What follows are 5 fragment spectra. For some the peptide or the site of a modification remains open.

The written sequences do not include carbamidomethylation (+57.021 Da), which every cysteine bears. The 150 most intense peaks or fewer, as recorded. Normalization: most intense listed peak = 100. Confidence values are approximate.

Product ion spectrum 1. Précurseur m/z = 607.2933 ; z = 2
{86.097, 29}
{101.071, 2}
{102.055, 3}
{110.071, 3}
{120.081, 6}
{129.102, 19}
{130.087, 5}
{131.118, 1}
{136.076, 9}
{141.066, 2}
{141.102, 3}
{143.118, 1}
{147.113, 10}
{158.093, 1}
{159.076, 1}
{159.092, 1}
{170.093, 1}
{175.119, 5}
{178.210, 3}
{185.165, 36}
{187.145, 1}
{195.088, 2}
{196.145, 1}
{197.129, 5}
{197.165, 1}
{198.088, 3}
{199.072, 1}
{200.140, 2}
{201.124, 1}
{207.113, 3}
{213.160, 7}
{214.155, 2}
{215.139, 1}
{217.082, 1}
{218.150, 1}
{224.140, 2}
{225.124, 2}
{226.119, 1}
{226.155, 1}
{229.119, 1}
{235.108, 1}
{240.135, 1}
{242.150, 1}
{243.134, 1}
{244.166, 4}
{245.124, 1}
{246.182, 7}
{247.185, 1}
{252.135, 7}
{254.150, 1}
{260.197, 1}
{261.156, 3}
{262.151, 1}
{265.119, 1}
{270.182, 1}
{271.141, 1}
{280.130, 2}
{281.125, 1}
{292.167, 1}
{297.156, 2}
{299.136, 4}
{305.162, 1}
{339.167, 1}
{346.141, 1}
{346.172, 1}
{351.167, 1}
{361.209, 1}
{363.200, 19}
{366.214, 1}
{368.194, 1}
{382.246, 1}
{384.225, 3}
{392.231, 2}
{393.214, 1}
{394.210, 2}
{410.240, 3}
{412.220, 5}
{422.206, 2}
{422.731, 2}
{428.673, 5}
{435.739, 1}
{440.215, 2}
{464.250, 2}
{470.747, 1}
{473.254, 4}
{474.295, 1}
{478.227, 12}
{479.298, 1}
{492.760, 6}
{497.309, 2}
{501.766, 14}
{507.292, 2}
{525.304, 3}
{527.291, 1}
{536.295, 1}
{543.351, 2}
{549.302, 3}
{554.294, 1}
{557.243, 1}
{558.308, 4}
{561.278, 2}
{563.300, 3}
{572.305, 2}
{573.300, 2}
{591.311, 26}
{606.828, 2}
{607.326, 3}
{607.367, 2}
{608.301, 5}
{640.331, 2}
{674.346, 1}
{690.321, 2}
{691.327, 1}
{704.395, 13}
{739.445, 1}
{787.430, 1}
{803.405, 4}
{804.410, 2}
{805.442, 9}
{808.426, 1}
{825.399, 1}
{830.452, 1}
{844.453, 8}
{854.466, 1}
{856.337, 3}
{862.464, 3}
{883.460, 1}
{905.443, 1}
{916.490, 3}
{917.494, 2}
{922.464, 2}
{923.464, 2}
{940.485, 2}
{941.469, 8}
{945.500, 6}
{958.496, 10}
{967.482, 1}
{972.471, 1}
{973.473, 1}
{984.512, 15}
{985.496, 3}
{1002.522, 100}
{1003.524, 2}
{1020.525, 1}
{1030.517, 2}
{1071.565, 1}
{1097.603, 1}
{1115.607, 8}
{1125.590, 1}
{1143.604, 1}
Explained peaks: {"86.097": "immonium L/I", "141.066": "internal-GT-H2O", "143.118": "a2", "158.093": "y1-NH3", "159.076": "internal-GT", "175.119": "y1", "187.145": "internal-TI-CO", "197.129": "internal-TI-H2O", "199.072": "internal-DT-H2O", "201.124": "internal-LD-CO", "215.139": "internal-TI", "217.082": "internal-DT", "229.119": "internal-LD", "245.124": "y2-NH3", "254.150": "b3-H3PO4", "262.151": "y2", "346.172": "y3-NH3", "363.200": "y3", "412.220": "b5-H3PO4", "422.731": "y8-H2O++", "473.254": "y9-H3PO4++", "478.227": "y4", "501.766": "y10-H3PO4++", "525.304": "b6-H3PO4", "558.308": "parent-H3PO4++", "573.300": "y5-H2O", "591.311": "y5", "704.395": "y6", "787.430": "y7-H2O", "805.442": "y7", "844.453": "y8-H2O", "854.466": "b9-H3PO4", "862.464": "y8", "945.500": "y9-H3PO4", "1002.522": "y10-H3PO4", "1003.524": "y10-H3PO4 M+1"}
Proposed peptides:
* IGT(ph)GTILDTSR (95%)
Neutral mass: 1212.572 Da
Stretches of unproven order: I1-T3

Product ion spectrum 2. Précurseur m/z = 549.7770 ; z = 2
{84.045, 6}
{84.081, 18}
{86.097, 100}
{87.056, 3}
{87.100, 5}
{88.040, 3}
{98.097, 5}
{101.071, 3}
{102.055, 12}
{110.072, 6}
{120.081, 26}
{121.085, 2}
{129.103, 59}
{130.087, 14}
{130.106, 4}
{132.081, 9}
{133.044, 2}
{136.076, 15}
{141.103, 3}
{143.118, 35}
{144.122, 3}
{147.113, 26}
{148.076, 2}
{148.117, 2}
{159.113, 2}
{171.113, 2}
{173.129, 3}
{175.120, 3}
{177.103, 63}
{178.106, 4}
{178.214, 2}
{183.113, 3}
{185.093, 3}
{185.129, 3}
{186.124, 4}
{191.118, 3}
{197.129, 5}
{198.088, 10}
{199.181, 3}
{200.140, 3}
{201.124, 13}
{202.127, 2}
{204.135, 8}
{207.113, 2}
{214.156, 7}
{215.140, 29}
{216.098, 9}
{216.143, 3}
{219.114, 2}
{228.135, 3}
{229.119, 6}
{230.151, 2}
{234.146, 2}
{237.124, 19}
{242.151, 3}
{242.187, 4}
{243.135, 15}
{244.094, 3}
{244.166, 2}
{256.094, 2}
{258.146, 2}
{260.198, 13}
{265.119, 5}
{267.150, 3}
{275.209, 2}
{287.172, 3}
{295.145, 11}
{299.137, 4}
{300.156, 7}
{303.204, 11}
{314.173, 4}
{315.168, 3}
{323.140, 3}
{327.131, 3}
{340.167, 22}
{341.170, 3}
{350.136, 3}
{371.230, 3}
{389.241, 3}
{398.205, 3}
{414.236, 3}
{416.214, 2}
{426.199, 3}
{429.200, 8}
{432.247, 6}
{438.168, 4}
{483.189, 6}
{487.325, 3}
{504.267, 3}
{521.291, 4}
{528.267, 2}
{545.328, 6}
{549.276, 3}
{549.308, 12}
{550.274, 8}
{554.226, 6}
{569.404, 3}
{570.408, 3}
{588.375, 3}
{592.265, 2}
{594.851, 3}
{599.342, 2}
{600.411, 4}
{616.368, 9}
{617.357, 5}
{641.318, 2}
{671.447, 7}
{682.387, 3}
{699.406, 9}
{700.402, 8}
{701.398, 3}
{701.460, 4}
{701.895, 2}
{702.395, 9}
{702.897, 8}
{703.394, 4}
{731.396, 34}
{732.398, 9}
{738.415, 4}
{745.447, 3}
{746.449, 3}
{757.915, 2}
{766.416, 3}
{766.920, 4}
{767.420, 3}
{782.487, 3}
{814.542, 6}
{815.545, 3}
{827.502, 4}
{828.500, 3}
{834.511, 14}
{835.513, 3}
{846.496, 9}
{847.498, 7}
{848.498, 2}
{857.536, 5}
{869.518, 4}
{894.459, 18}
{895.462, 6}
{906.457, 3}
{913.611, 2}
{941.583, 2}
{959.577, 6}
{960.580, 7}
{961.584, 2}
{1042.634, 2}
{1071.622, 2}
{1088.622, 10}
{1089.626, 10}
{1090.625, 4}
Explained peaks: {"84.045": "immonium E-H2O", "84.081": "immonium K-NH3", "86.097": "immonium L/I", "87.100": "immonium L/I M+1", "102.055": "immonium E", "129.103": "y1-H2O", "130.087": "y1-NH3", "130.106": "y1-H2O M+1", "147.113": "y1", "148.117": "y1 M+1", "186.124": "y2-H2O", "204.135": "y2", "244.166": "y5++", "483.189": "b4", "487.325": "y5", "599.342": "y6-NH3", "616.368": "y6", "699.406": "y7-H2O", "700.402": "y7-H2O M+1", "701.398": "y7-H2O M+2"}
Proposed peptides:
* TS(ph)LTEILGGK (40%)
* TSLT(ph)EILGGK (30%)
* T(ph)SLTEILGGK (20%)
The site of the modification is ambiguous.
Neutral mass: 1097.539 Da

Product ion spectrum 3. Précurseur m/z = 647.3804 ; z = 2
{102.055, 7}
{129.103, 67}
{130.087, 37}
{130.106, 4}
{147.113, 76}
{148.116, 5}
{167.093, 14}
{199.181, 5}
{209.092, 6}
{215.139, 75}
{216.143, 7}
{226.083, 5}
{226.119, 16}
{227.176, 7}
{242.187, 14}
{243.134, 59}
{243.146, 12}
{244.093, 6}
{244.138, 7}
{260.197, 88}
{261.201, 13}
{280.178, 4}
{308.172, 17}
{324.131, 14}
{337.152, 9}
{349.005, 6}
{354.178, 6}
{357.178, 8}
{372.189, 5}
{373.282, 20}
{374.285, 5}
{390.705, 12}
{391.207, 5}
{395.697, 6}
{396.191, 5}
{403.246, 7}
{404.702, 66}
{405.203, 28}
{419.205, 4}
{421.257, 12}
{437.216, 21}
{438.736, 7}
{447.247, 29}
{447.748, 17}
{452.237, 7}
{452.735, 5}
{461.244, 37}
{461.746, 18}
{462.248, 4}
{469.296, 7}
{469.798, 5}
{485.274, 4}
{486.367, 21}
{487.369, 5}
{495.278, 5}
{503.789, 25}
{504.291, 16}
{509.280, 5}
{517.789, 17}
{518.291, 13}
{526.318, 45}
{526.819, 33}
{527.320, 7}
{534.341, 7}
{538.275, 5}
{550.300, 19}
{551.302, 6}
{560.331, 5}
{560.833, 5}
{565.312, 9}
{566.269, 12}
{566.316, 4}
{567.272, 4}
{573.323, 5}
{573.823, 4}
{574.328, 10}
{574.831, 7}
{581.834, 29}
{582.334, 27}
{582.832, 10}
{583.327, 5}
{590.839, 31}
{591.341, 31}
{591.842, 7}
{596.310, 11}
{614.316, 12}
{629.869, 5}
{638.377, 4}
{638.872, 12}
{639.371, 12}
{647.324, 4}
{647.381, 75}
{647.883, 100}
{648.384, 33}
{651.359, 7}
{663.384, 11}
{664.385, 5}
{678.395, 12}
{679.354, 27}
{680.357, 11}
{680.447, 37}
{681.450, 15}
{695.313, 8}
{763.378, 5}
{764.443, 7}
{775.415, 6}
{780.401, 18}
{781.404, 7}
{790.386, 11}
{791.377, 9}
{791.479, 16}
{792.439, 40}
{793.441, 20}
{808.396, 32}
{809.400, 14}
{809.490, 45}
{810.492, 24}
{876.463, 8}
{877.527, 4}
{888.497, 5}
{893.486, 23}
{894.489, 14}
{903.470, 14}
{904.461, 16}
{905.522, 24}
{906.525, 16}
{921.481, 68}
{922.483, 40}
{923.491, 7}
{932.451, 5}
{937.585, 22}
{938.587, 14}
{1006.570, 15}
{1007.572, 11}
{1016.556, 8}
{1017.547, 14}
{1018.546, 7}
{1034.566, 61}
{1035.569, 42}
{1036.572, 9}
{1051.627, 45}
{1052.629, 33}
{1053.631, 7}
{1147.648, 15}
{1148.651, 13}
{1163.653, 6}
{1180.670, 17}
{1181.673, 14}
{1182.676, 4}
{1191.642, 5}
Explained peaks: {"102.055": "immonium E", "129.103": "y1-H2O", "130.087": "y1-NH3", "130.106": "y1-H2O M+1", "147.113": "y1", "148.116": "y1 M+1", "242.187": "b2", "260.197": "y2", "261.201": "y2 M+1", "373.282": "y3", "374.285": "y3 M+1", "452.237": "b7-H2O++", "452.735": "b7-H2O++ M+1", "461.244": "b7++", "461.746": "b7++ M+1", "462.248": "b7++ M+2", "469.296": "internal-LEII", "517.789": "b8++", "518.291": "b8++ M+1", "534.341": "y9-H3PO4++", "574.328": "b9++", "574.831": "b9++ M+1", "638.377": "parent-H2O++", "638.872": "parent-NH3++", "639.371": "parent-NH3++ M+1", "647.381": "parent++", "647.883": "parent++ M+1", "648.384": "parent++ M+2", "651.359": "a5", "679.354": "b5", "680.357": "b5 M+1", "764.443": "a6", "775.415": "b6-NH3", "792.439": "b6", "793.441": "b6 M+1", "893.486": "a7", "894.489": "a7 M+1", "903.470": "b7-H2O", "904.461": "b7-NH3", "921.481": "b7", "922.483": "b7 M+1", "923.491": "b7 M+2", "1006.570": "a8", "1007.572": "a8 M+1", "1016.556": "b8-H2O", "1017.547": "b8-NH3", "1018.546": "b8-NH3 M+1", "1034.566": "b8", "1035.569": "b8 M+1", "1036.572": "b8 M+2", "1147.648": "b9", "1148.651": "b9 M+1"}
Proposed peptides:
* KLT(ph)KQLEIIK (99%)
Neutral mass: 1292.746 Da
Stretches of unproven order: K1-L2, T3-Q5

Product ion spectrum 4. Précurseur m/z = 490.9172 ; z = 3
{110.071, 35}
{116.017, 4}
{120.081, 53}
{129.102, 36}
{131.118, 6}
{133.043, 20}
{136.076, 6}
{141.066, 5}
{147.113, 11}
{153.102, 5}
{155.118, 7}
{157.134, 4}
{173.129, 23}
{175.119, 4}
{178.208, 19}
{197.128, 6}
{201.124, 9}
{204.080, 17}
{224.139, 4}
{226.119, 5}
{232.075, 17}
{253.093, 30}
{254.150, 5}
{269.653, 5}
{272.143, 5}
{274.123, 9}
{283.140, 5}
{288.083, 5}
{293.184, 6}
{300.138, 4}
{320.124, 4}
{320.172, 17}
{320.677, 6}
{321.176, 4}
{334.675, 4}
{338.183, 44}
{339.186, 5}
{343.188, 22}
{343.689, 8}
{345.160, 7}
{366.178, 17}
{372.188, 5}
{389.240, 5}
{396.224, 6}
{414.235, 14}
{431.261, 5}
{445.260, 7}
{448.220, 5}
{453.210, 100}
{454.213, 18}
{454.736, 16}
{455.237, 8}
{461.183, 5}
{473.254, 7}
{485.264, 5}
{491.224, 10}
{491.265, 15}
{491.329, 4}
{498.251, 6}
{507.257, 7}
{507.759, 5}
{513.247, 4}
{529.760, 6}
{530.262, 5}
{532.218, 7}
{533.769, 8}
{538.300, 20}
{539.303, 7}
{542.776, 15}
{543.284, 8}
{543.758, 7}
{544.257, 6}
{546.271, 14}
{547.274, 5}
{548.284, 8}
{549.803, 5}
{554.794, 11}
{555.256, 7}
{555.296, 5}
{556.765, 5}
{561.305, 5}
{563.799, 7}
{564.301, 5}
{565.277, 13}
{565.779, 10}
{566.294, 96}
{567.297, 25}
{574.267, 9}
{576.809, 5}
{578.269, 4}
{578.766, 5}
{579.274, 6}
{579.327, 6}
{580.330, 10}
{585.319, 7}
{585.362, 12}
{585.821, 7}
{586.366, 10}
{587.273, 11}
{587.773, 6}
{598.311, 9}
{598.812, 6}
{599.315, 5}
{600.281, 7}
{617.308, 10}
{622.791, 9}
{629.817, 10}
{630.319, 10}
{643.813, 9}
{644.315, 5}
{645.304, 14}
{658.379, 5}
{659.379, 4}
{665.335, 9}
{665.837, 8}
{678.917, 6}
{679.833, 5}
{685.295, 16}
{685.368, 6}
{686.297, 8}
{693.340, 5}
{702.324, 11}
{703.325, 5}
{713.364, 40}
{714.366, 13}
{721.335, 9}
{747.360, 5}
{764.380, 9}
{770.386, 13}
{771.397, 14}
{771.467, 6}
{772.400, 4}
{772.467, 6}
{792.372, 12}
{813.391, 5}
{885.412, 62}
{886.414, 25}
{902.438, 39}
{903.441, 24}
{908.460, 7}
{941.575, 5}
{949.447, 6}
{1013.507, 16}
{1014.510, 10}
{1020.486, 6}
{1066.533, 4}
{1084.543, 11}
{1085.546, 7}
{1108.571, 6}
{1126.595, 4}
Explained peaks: -
Proposed peptides: no peptide assigned
Neutral mass: 1469.730 Da

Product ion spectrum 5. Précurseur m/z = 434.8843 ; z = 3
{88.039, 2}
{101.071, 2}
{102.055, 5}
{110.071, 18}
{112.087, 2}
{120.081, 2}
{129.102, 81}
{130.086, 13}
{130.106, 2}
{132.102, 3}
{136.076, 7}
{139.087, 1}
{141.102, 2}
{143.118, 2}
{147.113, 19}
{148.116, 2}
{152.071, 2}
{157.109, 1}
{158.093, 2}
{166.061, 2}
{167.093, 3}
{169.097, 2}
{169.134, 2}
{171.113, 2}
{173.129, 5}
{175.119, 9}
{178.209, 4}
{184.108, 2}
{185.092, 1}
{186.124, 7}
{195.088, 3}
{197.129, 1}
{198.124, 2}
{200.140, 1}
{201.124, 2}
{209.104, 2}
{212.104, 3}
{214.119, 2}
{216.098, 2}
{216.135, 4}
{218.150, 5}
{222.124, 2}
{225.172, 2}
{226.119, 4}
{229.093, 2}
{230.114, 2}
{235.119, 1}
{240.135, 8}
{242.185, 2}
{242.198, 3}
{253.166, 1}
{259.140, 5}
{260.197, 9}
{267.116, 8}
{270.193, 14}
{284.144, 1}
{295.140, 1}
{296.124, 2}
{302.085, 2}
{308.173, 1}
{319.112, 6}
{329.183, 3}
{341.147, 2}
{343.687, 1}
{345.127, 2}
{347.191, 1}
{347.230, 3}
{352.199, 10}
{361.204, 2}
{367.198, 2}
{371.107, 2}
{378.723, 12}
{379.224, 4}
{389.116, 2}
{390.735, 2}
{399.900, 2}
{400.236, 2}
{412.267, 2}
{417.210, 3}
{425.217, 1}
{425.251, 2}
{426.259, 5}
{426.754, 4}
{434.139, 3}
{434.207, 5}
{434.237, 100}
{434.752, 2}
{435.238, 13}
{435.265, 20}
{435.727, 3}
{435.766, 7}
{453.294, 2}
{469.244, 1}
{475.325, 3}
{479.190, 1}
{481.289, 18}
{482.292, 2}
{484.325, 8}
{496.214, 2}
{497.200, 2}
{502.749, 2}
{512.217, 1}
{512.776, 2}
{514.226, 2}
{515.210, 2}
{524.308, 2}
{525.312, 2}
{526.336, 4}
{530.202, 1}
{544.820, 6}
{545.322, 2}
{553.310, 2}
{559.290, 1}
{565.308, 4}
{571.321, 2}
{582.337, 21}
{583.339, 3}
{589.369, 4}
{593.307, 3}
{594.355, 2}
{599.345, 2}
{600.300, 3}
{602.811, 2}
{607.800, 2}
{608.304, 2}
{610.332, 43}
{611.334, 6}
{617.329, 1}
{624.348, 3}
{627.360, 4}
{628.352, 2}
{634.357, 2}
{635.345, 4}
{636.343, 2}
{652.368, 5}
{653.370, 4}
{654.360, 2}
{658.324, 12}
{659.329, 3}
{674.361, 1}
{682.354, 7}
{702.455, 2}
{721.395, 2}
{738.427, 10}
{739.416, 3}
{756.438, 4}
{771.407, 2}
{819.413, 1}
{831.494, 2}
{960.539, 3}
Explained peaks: -
Proposed peptides: not identified
Neutral mass: 1301.631 Da

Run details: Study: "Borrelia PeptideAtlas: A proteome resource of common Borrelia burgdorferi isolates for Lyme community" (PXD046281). Species sampled: Borreliella burgdorferi. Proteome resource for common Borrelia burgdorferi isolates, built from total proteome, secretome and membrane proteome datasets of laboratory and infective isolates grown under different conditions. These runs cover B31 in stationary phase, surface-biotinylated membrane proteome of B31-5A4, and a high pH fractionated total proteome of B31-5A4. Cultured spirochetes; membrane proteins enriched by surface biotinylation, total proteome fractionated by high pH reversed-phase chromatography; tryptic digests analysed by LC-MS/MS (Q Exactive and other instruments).